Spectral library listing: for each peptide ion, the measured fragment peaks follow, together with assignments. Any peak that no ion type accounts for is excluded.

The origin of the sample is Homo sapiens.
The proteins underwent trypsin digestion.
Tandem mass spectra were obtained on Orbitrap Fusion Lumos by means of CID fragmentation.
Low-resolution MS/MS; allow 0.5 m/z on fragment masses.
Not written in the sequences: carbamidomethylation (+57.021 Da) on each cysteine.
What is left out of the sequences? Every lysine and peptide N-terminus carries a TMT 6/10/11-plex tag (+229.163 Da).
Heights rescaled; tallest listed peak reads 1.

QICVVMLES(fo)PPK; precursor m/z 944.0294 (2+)
330.11(0.13) (a1)
358.18(0.32) (b1)
376.25(0.43) (y1)
471.22(0.25) (b2)
473.27(0.25) (y2)
570.32(0.66) (y3)
571.36(0.33) (y3 isotope)
631.29(0.33) (b3)
667.38(0.56) (y4-H2O)
685.35(0.34) (y4)
702.41(0.15) (a4)
730.43(0.56) (b4)
731.38(0.32) (b4 isotope)
814.40(0.55) (y5)
829.45(1.00) (b5)
830.47(0.62) (b5 isotope)
927.49(0.80) (y6)
928.49(0.46) (y6 isotope)
960.44(0.39) (b6)
1058.48(0.51) (y7)
1073.48(0.44) (b7)
1157.52(0.29) (y8)
1202.59(0.38) (b8)
1256.64(0.13) (y9)
1317.55(0.32) (b9)
1416.61(0.14) (y10)
Posterior probability: 90%

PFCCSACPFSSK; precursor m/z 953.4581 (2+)
376.30(0.16) (y1)
463.27(0.16) (y2)
474.25(0.12) (b2)
550.30(0.19) (y3)
606.39(0.06) (a3)
616.35(0.06) (b3-H2O)
634.36(0.12) (b3)
697.44(0.07) (y4)
766.32(0.09) (a4)
794.47(1.00) (y5)
795.47(0.05) (y5 isotope)
853.40(0.06) (a5)
881.39(0.28) (b5)
882.36(0.08) (b5 isotope)
924.43(0.16) (a6)
934.50(0.05) (b6-H2O)
944.58(0.22) (prec-H2O 2+)
1025.49(0.18) (y7)
1084.50(0.22) (a7)
1112.46(0.95) (y8 or b7)
1272.57(0.23) (y9)
1328.54(0.08) (a9)
1356.57(0.23) (b9)
1432.58(0.26) (y10)
1443.58(0.20) (b10)
1512.62(0.06) (b11-H2O)
1530.67(0.15) (b11)
1579.63(0.08) (y11)
Posterior probability: 99%

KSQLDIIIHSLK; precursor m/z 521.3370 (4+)
357.36(0.20) (y4 2+)
376.21(0.16) (y1)
377.21(0.03) (y1 isotope)
489.29(0.19) (y2)
490.35(0.07) (y2 isotope)
503.24(0.39) (b9 3+)
516.03(0.28) (b5 2+)
517.05(0.49) (prec-H2O 4+)
532.22(0.15) (b10 3+)
572.61(0.42) (b6 2+)
576.35(0.38) (y3)
577.34(0.16) (y3 isotope)
629.18(0.81) (b7 2+)
685.85(1.00) (b8 2+)
695.42(0.04) (y4-H2O)
713.45(0.09) (y4)
714.44(0.06) (y4 isotope)
Posterior probability: 99%